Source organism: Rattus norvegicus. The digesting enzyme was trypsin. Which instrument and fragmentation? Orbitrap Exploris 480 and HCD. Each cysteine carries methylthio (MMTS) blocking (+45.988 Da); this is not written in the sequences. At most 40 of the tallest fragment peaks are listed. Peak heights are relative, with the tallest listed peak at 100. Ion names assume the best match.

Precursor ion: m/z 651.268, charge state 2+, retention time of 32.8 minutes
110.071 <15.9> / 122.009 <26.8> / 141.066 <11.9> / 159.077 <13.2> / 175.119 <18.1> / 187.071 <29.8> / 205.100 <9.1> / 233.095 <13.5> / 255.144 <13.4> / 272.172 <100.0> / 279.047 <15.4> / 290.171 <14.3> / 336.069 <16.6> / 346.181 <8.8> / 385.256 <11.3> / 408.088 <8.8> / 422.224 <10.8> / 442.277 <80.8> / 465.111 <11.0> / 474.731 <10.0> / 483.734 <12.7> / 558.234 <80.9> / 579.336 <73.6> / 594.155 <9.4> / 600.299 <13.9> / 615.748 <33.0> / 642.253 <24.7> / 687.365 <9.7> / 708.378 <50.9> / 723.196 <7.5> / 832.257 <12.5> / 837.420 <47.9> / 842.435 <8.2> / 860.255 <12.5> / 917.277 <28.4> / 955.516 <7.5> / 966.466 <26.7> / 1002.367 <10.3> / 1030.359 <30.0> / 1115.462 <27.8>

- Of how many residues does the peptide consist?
  It has 11 residues.

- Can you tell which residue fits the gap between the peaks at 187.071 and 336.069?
  The residue mass of cysteine (C) with methylthio (MMTS) blocking is 148.997, which matches the gap of 148.998.

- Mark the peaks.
  y1 +R = 175.12 | y2 +P = 272.17 | y3 +I = 385.26 | y4 +G = 442.28 | y5 +H = 579.34 | y5++ = 290.17 | y6 +E = 708.38 | y7 +E = 837.42 | y8 +E = 966.47 | y8++ = 483.73 | y9 +C = 1115.46 | y9++ = 558.23 | y10++ +D = 615.75 | b2 +AD = 187.07 | b3 +C = 336.07 | b4 +E = 465.11 | b5 +E = 594.16 | b6 +E = 723.20 | b7 +H = 860.26 | b8 +G = 917.28 | b9 +I = 1030.36 | y2-NH3 = 255.14 | y6-NH3++ = 346.18 | y8-H2O++ = 474.73 | a2 = 159.08 | a7 = 832.26 | a9 = 1002.37 | CE internal = 279.05 | CEE internal = 408.09 | immonium H = 110.07

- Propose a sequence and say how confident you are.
  ADCEEEHGIPR 0.99

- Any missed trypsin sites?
  None.

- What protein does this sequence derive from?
  inorganic diphosphatase (Ppa2, D4A830), residues 65 to 75.

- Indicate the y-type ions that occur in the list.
  y1, y2, y3, y4, y5, y6, y7, y8, y9 and y10.

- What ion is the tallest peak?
  m/z: 272.172 | Ion: y2 | Description: the last 2 residues (PR), charge 1+